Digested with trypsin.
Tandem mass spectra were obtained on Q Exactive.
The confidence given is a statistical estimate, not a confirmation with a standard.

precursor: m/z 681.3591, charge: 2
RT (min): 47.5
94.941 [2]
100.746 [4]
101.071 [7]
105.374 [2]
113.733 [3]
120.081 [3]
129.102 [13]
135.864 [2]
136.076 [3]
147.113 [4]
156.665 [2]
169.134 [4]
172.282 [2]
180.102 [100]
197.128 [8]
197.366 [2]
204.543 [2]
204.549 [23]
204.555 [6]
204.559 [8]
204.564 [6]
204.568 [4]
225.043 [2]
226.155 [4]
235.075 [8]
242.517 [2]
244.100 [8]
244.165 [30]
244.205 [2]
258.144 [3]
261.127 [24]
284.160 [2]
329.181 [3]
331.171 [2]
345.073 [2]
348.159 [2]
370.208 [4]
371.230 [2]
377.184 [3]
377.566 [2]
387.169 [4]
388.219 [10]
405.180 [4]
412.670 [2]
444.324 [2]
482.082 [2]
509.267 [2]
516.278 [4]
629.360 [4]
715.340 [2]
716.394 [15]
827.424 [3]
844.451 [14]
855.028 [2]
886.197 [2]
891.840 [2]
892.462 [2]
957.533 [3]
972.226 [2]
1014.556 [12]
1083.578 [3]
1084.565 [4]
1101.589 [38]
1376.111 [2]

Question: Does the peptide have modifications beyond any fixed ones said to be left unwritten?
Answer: Reportable modification: yes; oxidation on M2.

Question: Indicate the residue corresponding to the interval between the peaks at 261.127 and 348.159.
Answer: The spacing comes out at 87.032. That corresponds to serine (S), residue mass 87.032.

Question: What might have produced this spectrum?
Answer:
1) IM[Oxidation]SGLQSLQGSPK: 99%

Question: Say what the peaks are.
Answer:
ion	m/z
imm Q	101.071
y1-H2O	129.102
y1	147.113
b2-CH4SO	197.128
y2-H2O	226.155
int. M[Oxidation]S	235.075
y2	244.165
int. SGL	258.144
b2	261.127
b3-CH4SO	284.160
int. LQS	329.181
b3	348.159
y4-H2O	370.208
a4	377.184
b4-H2O	387.169
y4	388.219
b4	405.180
y5	516.278
y6	629.360
b7-H2O	715.340
y7	716.394
y8-NH3	827.424
y8	844.451
y9	957.533
y10	1014.556
y11-H2O	1083.578
y11-NH3	1084.565
y11	1101.589

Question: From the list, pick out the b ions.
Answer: b2, b3 and b4.